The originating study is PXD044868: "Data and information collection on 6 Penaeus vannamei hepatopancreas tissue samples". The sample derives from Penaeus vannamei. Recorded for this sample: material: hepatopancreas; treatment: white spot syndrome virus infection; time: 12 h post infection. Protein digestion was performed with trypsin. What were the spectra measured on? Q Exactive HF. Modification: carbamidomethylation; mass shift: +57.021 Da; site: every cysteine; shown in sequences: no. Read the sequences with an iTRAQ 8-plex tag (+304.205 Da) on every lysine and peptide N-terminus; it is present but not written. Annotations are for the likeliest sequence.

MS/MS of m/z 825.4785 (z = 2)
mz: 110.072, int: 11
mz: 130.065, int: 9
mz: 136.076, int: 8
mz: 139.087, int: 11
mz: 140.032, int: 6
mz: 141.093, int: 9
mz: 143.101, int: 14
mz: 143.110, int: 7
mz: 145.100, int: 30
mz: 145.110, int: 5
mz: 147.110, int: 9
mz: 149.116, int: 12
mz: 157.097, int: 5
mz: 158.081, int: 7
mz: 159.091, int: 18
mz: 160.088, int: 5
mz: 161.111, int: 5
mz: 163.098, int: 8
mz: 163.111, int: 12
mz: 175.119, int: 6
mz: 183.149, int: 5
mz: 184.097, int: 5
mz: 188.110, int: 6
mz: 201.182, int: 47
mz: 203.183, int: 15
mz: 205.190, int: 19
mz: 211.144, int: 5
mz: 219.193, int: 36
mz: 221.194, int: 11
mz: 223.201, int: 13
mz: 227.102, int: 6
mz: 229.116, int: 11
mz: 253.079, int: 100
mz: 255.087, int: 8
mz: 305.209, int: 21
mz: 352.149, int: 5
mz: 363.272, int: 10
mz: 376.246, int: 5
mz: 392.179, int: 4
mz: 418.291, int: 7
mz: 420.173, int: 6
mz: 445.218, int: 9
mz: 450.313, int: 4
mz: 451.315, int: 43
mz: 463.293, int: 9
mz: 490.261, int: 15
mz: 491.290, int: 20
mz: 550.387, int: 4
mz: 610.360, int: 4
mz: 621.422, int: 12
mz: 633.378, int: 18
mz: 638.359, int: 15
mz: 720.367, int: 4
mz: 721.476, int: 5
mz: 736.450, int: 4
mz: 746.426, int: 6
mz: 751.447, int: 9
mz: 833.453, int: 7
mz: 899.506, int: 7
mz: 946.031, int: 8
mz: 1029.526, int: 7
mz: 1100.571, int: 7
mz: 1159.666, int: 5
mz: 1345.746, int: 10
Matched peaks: 136.076 is immonium Y | 159.091 is immonium W | 392.179 is int IYD | 451.315 is y1 | 463.293 is a1 | 491.290 is b1 | 550.387 is y2 | 610.360 is a2 | 621.422 is y3 | 638.359 is b2 | 736.450 is y4 | 751.447 is b3 | 899.506 is y5 | 1029.526 is b5 | 1100.571 is b6 | 1159.666 is y7
Hits:
1. WFIYDAVK (prob. 0.99)
Mods: only the fixed ones
Calculated mass: 1648.9438 Da
Mass error: -0.8 ppm
Share of listed intensity explained: 23%
Backbone bonds with an ion: 7 of 7
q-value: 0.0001
Species: Penaeus vannamei
Neutral mass: 1648.942 Da
Peptide ends: one end was not made by the enzyme
Order not fixed by the main ion series: none